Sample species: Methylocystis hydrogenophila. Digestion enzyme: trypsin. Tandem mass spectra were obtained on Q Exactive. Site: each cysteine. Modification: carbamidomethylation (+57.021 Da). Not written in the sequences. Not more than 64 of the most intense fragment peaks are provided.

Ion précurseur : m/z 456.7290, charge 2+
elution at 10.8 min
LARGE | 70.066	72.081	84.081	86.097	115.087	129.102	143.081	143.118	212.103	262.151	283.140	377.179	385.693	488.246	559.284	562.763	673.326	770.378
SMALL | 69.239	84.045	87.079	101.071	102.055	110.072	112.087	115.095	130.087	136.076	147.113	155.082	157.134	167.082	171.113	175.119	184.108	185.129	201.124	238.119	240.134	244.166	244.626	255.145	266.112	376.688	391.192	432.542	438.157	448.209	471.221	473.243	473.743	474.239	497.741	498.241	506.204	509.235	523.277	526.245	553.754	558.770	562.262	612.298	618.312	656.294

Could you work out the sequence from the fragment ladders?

The precursor at m/z 456.7290 with charge 2+ has a neutral mass of 911.443 Da.

y series, read from the C-terminus, starting from water plus a proton (19.018):
y1 175.119: +156.101 = R
y2 262.151: +87.032 = S
y3 391.192: +129.041 = E
y4 488.246: +97.054 = P
y5 559.284: +71.038 = A
y6 673.326: +114.042 = N
y7 770.378: +97.052 = P
Beyond the last y ion, up to the whole peptide (MH+): 142.07 = tentatively A + A

b series, N-terminal residue first, counted from a proton (1.007):
b2 143.081: +142.074 = tentatively A + A
b3 240.134: +97.053 = P

The steps fix <gap 142.074>PNAPESR, where a mass stands for residues that they leave open.

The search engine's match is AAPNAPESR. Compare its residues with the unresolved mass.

AA accounts for the 142.074 gap (calc. 142.074).
The whole peptide comes to 911.446 Da, against 911.443 measured.

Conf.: firm, 99%
Ions assigned: 70.07 (imm P), 84.05 (imm E-18), 102.06 (imm E), 112.09 (imm R-17), 115.09 (a2), 143.08 (b2), 175.12 (y1), 184.11 (int. PN-28), 212.10 (int. PN), 240.13 (b3), 244.63 (y4^2+), 262.15 (y2), 283.14 (int. APN), 376.69 (y7-18^2+), 377.18 (y7-17^2+), 385.69 (y7^2+), 391.19 (y3), 471.22 (y4-17), 488.25 (y4), 509.24 (int. PNAPE), 559.28 (y5), 656.29 (y6-17), 673.33 (y6), 770.38 (y7)